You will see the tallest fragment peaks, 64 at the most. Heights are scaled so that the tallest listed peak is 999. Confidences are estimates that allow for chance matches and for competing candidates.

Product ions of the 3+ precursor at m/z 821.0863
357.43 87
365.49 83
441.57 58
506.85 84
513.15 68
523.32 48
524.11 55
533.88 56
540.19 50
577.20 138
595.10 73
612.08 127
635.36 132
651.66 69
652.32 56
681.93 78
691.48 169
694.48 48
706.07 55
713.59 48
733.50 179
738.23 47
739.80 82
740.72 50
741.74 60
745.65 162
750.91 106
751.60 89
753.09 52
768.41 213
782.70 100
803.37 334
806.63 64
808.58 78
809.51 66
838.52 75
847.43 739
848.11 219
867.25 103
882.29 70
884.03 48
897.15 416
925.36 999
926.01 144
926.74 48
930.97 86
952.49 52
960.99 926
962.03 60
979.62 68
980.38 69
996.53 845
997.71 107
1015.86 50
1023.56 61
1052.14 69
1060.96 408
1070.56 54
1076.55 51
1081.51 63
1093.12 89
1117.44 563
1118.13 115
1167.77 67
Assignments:
mz,ion
540.19,y4+
612.08,b6+
652.32,b7-NH3+
733.50,y13++
745.65,y21+++
768.41,b8+
782.70,y14++
847.43,y15++
882.29,y7+
897.15,y16++
925.36,y17++
960.99,y18++
996.53,b10+ or y19++
1060.96,y20++
1117.44,y21++
Ranking: {"LNLEAAGVEVDNIGAIKVDDYSR": "probable"}
Calculated mass: 2460.2496 Da; Error: -5.1 ppm; Species: Oryza sativa

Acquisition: The sample analysed here came from Oryza sativa. Protease used: trypsin. Measured on LTQ Orbitrap. Low-resolution MS/MS; allow 0.5 m/z on fragment masses.